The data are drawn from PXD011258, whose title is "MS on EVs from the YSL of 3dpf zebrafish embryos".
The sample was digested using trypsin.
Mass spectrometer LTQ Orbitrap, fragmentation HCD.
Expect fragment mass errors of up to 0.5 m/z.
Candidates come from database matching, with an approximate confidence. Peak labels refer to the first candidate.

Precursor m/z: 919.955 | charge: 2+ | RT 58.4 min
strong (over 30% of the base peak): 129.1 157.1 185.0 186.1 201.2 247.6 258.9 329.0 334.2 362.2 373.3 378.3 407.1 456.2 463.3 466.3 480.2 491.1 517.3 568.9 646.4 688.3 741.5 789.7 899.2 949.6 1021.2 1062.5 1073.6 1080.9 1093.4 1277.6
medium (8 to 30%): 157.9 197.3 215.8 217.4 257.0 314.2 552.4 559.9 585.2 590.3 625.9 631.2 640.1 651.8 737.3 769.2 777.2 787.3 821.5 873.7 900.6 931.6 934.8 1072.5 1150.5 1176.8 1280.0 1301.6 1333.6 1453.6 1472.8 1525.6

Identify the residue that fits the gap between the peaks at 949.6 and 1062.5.
Here the gap is 112.9, a match for leucine or isoleucine (L/I) with its residue mass of 113.1.

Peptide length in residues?
It has 16 residues.

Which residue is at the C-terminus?
It is lysine (K).

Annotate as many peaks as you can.
362.2 [y3 +KSK] | 949.6 [y8] | 1062.5 [y9 +L] | 1277.6 [y11 +TN] | 314.2 [b3 +IAE] | 777.2 [b7] | 129.1 [y1-H2O] | 1072.5 [b10-H2O] | 157.1 [a2]

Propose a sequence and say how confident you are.
IAEFTTNLAEEEEKSK, high, 99%

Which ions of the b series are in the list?
b3 and b7.

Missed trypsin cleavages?
Total missed: 1 (after K14).